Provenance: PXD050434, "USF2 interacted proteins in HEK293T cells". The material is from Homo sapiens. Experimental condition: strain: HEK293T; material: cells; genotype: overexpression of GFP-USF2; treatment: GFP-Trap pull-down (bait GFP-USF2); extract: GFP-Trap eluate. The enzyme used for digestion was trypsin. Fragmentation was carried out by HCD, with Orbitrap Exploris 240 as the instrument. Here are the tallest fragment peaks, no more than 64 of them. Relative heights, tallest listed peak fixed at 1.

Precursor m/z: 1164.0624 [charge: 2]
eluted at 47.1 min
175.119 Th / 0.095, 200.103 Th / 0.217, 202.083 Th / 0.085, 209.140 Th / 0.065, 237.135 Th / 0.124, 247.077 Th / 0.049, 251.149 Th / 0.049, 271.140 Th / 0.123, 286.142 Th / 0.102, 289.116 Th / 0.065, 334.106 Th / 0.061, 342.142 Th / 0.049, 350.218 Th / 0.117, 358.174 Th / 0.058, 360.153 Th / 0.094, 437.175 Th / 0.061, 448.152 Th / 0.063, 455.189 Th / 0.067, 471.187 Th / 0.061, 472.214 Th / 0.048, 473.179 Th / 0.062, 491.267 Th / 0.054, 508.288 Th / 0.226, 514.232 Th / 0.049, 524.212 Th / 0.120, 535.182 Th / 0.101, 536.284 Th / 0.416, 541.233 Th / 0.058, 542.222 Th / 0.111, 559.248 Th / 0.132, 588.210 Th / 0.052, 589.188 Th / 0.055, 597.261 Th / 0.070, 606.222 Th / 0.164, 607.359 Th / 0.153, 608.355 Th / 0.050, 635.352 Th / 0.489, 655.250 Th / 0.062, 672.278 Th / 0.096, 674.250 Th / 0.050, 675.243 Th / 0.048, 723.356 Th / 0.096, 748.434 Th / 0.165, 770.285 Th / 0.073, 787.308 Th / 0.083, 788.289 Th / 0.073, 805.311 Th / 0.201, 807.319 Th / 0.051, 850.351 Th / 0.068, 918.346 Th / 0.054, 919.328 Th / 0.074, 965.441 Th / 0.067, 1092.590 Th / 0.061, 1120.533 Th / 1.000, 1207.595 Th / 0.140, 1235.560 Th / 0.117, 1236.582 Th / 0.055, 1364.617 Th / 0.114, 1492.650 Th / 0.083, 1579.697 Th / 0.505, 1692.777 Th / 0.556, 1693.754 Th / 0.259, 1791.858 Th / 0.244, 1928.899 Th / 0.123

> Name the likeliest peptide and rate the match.
GDILHVISQEDPNWWQAYR
Match confidence: confident

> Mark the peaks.
y1 (175.119); y5 (723.356); y8 (1120.533); y9 (1235.560); y10 (1364.617); y11 (1492.650); y12 (1579.697); y13 (1692.777); y14 (1791.858); y15 (1928.899); b3 (286.142); b5 (536.284); b6 (635.352); b7 (748.434); b11 (1207.595); a5 (508.288); a6 (607.359); internal QA (200.103); internal HV-CO (209.140); internal HV (237.135); internal LH (251.149); internal LHV (350.218)

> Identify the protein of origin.
Protein PALS1 (PALS1, Q8N3R9), residues 376 to 394.

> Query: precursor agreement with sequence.
That is an error of -1.2 ppm, since the calculated m/z is 1164.0638.